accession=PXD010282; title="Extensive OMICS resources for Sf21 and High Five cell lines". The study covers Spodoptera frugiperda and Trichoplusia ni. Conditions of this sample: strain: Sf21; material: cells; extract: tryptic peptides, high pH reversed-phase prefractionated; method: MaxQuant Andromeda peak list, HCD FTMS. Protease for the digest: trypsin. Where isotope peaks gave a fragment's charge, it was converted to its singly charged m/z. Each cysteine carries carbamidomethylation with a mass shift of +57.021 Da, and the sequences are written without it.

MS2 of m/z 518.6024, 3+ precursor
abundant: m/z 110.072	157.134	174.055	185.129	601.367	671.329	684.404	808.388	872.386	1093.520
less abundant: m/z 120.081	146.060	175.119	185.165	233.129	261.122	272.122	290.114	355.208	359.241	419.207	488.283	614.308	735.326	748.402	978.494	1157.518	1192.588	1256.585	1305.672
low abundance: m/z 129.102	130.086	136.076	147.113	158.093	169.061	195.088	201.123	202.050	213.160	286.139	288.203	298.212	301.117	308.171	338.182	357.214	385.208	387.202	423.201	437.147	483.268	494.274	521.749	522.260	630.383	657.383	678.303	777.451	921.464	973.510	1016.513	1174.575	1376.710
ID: LAIVDGLHGMQPM[Oxidation]R
Probability: 85%
Also possible: LAIVDGLHGM[Oxidation]QPMR (10%)
The doubt is over which residue is modified.
Formula: C66H112N20O19S2
Theoretical neutral mass: 1552.7854 Da
Precursor error: -0.0 ppm
Matched intensity: 62%
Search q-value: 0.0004
Observed mass: 1552.785 Da
Order taken from the database: L1-A2, G6-L7, M10-Q11, P12-M13
Identified fragments for the first candidate: 175.119 is y1, 419.207 is y3, 678.303 is y5, 735.326 is y6, 872.386 is y7, 521.749 is y9²⁺, 1157.518 is y10, 1256.585 is y11, 185.129 is b2, 298.212 is b3, 158.093 is y1-NH3, 355.208 is y3-CH4SO, 483.268 is y4-CH4SO, 614.308 is y5-CH4SO, 671.329 is y6-CH4SO, 808.388 is y7-CH4SO, 978.494 is y9-CH4SO, 1093.520 is y10-CH4SO, 1192.588 is y11-CH4SO, 1305.672 is y12-CH4SO, 1376.710 is y13-CH4SO, 157.134 is a2, 272.122 is int(VDG), 286.139 is int(DGL), 308.171 is int(GLH), 385.208 is int(IVDG), 423.201 is int(DGLH), 110.072 is Imm-H